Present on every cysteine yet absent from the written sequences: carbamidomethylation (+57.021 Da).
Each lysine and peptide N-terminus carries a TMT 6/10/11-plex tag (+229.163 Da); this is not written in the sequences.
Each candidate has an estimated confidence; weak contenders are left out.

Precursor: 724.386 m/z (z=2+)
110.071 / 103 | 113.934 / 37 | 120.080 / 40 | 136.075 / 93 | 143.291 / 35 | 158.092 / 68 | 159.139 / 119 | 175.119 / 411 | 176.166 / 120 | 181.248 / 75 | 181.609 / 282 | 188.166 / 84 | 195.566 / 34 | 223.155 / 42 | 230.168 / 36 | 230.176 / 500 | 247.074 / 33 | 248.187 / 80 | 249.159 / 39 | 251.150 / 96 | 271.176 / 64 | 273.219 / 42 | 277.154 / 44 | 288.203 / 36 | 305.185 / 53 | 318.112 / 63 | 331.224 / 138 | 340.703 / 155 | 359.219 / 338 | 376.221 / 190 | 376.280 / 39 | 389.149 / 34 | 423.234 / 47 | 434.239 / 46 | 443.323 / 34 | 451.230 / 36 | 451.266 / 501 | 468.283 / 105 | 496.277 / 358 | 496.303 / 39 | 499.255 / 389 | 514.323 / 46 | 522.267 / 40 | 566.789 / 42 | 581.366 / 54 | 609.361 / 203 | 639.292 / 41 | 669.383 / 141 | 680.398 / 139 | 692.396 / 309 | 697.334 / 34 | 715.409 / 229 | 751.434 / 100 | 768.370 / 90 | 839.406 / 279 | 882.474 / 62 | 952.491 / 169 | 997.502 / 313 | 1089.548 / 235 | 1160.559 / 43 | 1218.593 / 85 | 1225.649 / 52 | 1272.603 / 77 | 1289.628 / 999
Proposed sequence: EHLAAMDYLR - 99%
Elemental formula: C61[13C]4H103N16[15N]O18S
Backbone bonds with an ion: 9 of 9
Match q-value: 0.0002
Species: Escherichia coli
Measured neutral mass: 1446.757 Da
Matched peaks:
mz,ion
451.266,y3
175.119,y1
499.255,b7^2
496.277,b2
359.219,b1
997.502,b7
839.406,y7
1089.548,y9
609.361,b3
376.221,b5^2
952.491,y8
680.398,b4
331.224,a1
468.283,a2
110.071,Imm-H
751.434,b5
251.150,HL internal
136.075,Imm-Y
768.370,y6
158.092,y1-NH3
271.176,y2-NH3
318.112,AMD internal
882.474,b6
581.366,a3
434.239,y3-NH3
277.154,YL internal
1160.559,b8
223.155,HL-CO internal
249.159,YL-CO internal
288.203,y2
697.334,y5
389.149,AAMD internal
247.074,MD internal

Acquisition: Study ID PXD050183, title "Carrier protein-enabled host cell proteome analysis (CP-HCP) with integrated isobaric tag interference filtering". Biological source: Escherichia coli. Recorded for this sample: strain: DH5-alpha; material: cell lysate digest; medium: LB broth. enzyme=trypsin. Instrument: Orbitrap Fusion; fragmentation: HCD.